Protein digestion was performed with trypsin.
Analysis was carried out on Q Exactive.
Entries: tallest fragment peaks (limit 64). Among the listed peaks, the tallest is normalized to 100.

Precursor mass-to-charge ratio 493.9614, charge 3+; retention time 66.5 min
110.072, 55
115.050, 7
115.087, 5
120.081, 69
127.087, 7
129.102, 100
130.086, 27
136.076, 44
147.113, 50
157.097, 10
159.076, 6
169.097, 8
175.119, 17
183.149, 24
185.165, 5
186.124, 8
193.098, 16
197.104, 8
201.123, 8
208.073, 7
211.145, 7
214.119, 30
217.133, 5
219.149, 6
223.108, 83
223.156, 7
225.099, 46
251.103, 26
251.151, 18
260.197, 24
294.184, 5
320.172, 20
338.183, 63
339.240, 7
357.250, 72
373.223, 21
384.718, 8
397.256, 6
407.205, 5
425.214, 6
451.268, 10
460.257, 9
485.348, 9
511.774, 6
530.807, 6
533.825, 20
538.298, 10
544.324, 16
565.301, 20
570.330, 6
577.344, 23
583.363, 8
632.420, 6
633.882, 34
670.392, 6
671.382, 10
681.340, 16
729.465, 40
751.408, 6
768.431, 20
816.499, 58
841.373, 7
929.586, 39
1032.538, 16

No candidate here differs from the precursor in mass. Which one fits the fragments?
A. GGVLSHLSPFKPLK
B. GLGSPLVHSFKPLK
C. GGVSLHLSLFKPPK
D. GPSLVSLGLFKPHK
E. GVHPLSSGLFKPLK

Which one? A, GGVLSHLSPFKPLK. Matched b and y ions: 14 for A, 6 for B, 10 for C, 1 for D and 6 for E.

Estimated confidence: 99%
Assignments: 110.072 -> imm. H, 115.050 -> b2, 120.081 -> imm. F, 129.102 -> y1-H2O, 130.086 -> y1-NH3, 147.113 -> y1, 157.097 -> internal GV, 183.149 -> internal PL-CO, 186.124 -> a3, 197.104 -> internal SH-CO, 201.123 -> internal LS, 211.145 -> internal PL, 214.119 -> b3, 223.156 -> internal HL-CO, 225.099 -> internal SH, 251.151 -> internal HL, 260.197 -> y2, 320.172 -> internal LSH-H2O, 338.183 -> internal LSH, 339.240 -> y3-H2O, 357.250 -> y3, 373.223 -> internal PFK, 425.214 -> internal SHLS, 451.268 -> internal LSHL, 460.257 -> internal SPFK, 485.348 -> y4, 533.825 -> y9++, 577.344 -> y10++, 583.363 -> internal PFKPL, 632.420 -> y5, 633.882 -> y11++, 729.465 -> y6, 751.408 -> b8, 816.499 -> y7, 929.586 -> y8